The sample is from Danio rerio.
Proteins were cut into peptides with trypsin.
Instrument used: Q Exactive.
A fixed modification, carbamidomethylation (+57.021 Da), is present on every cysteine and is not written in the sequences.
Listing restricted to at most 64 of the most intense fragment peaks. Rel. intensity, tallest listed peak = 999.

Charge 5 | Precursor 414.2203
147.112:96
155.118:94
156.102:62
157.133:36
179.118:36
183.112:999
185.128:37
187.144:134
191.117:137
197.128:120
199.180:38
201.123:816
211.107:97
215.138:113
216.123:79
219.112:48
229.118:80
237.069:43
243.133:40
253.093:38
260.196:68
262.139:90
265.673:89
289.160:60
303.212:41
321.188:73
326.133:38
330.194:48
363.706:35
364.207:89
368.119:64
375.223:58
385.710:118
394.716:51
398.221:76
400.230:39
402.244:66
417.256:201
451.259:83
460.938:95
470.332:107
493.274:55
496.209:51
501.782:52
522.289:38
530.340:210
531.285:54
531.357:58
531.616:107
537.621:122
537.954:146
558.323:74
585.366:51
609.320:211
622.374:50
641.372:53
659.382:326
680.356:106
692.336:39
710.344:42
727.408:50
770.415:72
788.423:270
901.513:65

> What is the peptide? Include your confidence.
EVDLDDHKLTLEELNRK
Reliability: very strong

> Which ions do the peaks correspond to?
- 147.11: y1
- 303.21: y2
- 417.26: y3
- 530.34: y4
- 265.67: y4(2+)
- 659.38: y5
- 330.19: y5(2+)
- 788.42: y6
- 394.72: y6(2+)
- 901.51: y7
- 451.26: y7(2+)
- 501.78: y8(2+)
- 558.32: y9(2+)
- 622.37: y10(2+)
- 460.94: y11(3+)
- 537.62: y13(3+)
- 229.12: b2
- 400.23: y3-NH3
- 641.37: y5-H2O
- 321.19: y5-H2O(2+)
- 770.42: y6-H2O
- 385.71: y6-H2O(2+)
- 493.27: y8-NH3(2+)
- 211.11: b2-H2O
- 326.13: b3-H2O
- 201.12: a2
- 187.14: LT-CO internal
- 197.13: LT-H2O internal
- 215.14: LT internal
- 243.13: LE internal
- 253.09: DH internal
- 368.12: DDH internal
- 537.95: y13(3+) M+1

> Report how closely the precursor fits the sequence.
Calc. m/z 414.2202, error +0.3 ppm.

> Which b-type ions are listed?
b2.